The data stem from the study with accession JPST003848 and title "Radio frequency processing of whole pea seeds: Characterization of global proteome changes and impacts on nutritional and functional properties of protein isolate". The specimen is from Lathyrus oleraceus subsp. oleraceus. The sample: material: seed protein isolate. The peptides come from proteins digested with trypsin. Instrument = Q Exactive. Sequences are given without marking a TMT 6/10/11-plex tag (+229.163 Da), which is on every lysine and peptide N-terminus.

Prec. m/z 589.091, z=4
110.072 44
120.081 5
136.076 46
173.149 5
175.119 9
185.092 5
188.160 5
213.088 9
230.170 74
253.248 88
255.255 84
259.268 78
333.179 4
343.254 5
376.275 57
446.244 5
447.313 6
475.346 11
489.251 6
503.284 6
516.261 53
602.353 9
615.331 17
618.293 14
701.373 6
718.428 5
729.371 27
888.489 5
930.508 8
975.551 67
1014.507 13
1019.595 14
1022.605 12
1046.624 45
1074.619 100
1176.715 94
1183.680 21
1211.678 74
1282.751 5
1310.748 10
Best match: TN[+0.9840]GDKVHVLPDENVK - very high, 98%
Mods: deamidation on N2; Chemical formula: C95[13C]12H176N23[15N]3O32; Theoretical neutral mass: 2352.3258 Da; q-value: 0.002; Protein's organism: Pisum sativum
Explained peaks: y1 +K (376.275) | y2 +V (475.346) | y4 +EN (718.428) | y6 +PD (930.508) | b2 +TN[+0.9840] (446.244) | b4 +GD (618.293) | b5 +K (975.551) | b6 +V (1074.619) | b7 +H (1211.678) | b8 +V (1310.748) | a6 (1046.624) | a7 (1183.680) | a8 (1282.751) | imm(H) (110.072) | tag ion (230.170)